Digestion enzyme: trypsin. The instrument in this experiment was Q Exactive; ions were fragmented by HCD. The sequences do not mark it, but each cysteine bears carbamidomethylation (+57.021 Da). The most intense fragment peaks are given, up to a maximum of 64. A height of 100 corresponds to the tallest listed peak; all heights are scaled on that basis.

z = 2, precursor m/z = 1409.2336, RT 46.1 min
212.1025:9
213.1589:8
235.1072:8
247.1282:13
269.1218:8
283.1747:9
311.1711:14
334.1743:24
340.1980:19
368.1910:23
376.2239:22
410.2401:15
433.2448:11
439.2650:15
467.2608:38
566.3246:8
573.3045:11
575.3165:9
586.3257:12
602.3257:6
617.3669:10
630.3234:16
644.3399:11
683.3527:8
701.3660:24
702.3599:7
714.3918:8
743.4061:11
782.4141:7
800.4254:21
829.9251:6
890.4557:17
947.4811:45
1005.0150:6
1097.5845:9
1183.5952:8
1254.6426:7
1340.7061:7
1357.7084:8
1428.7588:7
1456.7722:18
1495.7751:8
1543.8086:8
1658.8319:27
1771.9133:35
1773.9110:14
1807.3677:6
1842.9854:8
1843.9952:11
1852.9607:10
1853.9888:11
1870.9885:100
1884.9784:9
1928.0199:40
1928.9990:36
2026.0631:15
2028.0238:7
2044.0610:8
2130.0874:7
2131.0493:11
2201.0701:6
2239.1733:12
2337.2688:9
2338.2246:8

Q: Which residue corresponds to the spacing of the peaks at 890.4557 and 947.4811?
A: They sit 57.0254 apart, and that matches glycine (G) (residue mass 57.0215).

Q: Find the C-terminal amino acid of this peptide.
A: E, glutamate.

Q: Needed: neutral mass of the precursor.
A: 2816.453 Da, i.e. (m/z − 1.00728) × 2.

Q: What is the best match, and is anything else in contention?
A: VLYLGAASGTTVSHVSDLVGPGGVVYAVE (confidence 99%)

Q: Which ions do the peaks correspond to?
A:
212.1025 int GPG
213.1589 b2
235.1072 int YA
247.1282 y2
269.1218 int GPGG
311.1711 int VGPG
334.1743 int YLG
376.2239 b3
410.2401 int PGGVV
433.2448 int VVYA
573.3045 int PGGVVY
617.3669 b6
829.9251 b17^2+
890.4557 y9
947.4811 y10
1357.7084 b14
1456.7722 b15
1543.8086 b16
1658.8319 b17
1771.9133 b18
1842.9854 a19
1843.9952 a19 isotope
1852.9607 b19-H2O
1870.9885 b19
1884.9784 y19
1928.0199 b20
2130.0874 y22
2201.0701 y23
2337.2688 b25

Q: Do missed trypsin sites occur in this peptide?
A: No.

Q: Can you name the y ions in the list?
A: y2, y9, y10, y19, y22 and y23.

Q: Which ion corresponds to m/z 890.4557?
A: m/z 890.4557 represents y9, namely the last 9 residues (PGGVVYAVE), charge 1+.